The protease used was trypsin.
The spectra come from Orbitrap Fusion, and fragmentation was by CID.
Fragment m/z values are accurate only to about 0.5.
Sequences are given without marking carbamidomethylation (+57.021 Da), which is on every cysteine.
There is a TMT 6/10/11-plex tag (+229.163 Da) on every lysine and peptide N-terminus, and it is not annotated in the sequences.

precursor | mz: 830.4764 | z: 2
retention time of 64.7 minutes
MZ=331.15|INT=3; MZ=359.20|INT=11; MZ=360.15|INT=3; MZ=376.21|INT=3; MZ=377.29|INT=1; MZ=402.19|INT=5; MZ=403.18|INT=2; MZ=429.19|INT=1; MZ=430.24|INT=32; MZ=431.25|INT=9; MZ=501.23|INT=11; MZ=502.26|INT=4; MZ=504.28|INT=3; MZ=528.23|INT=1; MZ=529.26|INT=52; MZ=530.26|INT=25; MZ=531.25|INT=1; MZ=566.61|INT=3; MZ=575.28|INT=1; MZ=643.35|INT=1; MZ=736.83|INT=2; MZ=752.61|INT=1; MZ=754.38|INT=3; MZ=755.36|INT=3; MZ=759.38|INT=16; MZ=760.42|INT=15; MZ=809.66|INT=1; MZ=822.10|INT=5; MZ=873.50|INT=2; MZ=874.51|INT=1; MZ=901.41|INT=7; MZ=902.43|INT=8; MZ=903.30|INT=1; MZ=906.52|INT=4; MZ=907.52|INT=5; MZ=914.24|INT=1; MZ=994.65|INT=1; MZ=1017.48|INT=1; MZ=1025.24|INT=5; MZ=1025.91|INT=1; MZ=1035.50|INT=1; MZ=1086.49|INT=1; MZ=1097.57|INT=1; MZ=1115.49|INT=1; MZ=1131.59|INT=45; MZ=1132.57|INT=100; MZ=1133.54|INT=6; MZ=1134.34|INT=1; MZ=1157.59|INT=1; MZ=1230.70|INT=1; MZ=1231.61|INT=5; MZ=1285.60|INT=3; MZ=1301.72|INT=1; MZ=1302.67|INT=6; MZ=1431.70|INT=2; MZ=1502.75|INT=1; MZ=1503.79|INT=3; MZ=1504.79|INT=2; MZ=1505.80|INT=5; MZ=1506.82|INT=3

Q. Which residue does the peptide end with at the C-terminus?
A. Lysine (K).

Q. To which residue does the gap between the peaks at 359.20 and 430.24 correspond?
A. Observed difference: 71.04. Matching residue: alanine (A). Residue mass: 71.04.

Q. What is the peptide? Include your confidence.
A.
#1 EAVPQFPSAQK [99%]

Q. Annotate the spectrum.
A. 331.15 -> a1, 359.20 -> b1, 360.15 -> b1 13C, 376.21 -> y1, 377.29 -> y1 13C, 402.19 -> a2, 430.24 -> b2, 431.25 -> b2 13C, 501.23 -> a3, 504.28 -> y2, 529.26 -> b3, 530.26 -> b3 13C, 575.28 -> y3, 754.38 -> b5, 759.38 -> y5, 873.50 -> a6, 901.41 -> b6, 906.52 -> y6, 1131.59 -> y8

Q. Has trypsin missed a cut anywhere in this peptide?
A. None were missed.

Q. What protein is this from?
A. Protein tweety homolog 1 (TTYH1, Q9H313), residues 335 to 345.

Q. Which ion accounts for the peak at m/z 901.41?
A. The signal at m/z 901.41 is annotated b6: the first 6 residues (EAVPQF), charge 1+.

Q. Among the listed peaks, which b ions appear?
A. b1, b2, b3, b5 and b6.